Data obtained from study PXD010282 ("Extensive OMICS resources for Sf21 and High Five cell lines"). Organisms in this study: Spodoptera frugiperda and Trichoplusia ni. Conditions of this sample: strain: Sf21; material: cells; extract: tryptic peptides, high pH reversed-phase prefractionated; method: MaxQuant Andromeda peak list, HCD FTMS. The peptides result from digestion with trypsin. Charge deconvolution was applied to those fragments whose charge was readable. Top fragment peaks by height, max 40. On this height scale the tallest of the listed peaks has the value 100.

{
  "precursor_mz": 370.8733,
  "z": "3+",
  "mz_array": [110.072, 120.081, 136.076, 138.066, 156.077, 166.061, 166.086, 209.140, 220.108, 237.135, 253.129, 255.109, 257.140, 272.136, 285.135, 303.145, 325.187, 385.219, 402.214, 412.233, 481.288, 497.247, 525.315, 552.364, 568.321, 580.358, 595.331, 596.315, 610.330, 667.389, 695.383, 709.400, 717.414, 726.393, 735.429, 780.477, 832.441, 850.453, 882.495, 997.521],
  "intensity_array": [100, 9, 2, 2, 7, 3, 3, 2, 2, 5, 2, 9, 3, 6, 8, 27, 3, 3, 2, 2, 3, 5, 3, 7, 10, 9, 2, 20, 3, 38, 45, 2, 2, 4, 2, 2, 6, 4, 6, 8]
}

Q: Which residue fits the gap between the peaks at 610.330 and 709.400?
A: gap=99.070; residue=valine (V); residue mass=99.068

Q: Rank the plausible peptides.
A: IDRPAGVVHF
Posterior probability: 0.99
Alternatives: n/a

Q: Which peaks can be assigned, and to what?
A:
y1 166.086
y2 303.145
y3 402.214
y7 726.393
y8 882.495
y9 997.521
b3 385.219
b6 610.330
b7 709.400
y2-H2O 285.135
VH-CO internal 209.140
VH internal 237.135
DR internal 272.136
PAGV internal 325.187
immonium H 110.072
immonium F 120.081